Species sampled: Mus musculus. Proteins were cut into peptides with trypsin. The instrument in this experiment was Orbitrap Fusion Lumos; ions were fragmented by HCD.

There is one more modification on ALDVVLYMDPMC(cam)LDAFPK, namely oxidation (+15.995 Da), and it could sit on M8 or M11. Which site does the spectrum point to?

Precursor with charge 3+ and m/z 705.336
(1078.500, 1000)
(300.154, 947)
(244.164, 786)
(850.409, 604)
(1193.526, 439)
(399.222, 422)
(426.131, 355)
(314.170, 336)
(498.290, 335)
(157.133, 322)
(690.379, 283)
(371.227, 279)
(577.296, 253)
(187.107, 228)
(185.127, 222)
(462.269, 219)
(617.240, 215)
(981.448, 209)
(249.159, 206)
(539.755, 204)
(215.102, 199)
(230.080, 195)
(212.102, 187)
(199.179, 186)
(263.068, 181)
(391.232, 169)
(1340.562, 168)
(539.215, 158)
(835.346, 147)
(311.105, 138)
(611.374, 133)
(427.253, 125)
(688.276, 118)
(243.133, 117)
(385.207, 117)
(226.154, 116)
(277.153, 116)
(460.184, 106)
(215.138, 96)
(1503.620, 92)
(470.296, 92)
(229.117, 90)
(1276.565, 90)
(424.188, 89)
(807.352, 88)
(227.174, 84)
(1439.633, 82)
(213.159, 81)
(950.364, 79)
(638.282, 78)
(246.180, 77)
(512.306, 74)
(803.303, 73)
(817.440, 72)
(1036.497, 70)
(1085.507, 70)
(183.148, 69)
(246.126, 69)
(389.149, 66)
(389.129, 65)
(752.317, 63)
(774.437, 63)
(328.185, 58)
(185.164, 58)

The position is M8, as in ALDVVLYM(ox)DPMC(cam)LDAFPK. With the modification on M8 there is a fit to y8 at 981.448, y9 at 1078.500 and y10 at 1193.526; with it on M11 there is not.

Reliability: 99%
Assigned peaks:
- 244.164: y2
- 391.232: y3
- 462.269: y4
- 577.296: y5
- 690.379: y6
- 850.409: y7
- 981.448: y8
- 1078.500: y9
- 539.755: y9²⁺
- 1193.526: y10
- 1340.562: y11
- 1503.620: y12
- 752.317: y12²⁺
- 185.127: b2
- 300.154: b3
- 399.222: b4
- 498.290: b5
- 611.374: b6
- 774.437: b7
- 1036.497: b9
- 226.154: y2-H2O
- 1276.565: y11-CH4SO
- 1439.633: y12-CH4SO
- 157.133: a2
- 371.227: a4
- 470.296: a5
- 185.164: internal-VL-CO
- 187.107: internal-DV-CO
- 213.159: internal-VL
- 215.102: internal-DV
- 229.117: internal-LD
- 249.159: internal-LY-CO
- 263.068: internal-M(ox)D
- 277.153: internal-LY
- 311.105: internal-YM(ox)
- 314.170: internal-DVV
- 328.185: internal-LDV
- 389.129: internal-PMC(cam)
- 389.149: internal-C(cam)LD
- 424.188: internal-LYM(ox)
- 426.131: internal-YM(ox)D
- 427.253: internal-LDVV
- 460.184: internal-C(cam)LDA
- 539.215: internal-LYM(ox)D
- 617.240: internal-PMC(cam)LD
- 688.276: internal-PMC(cam)LDA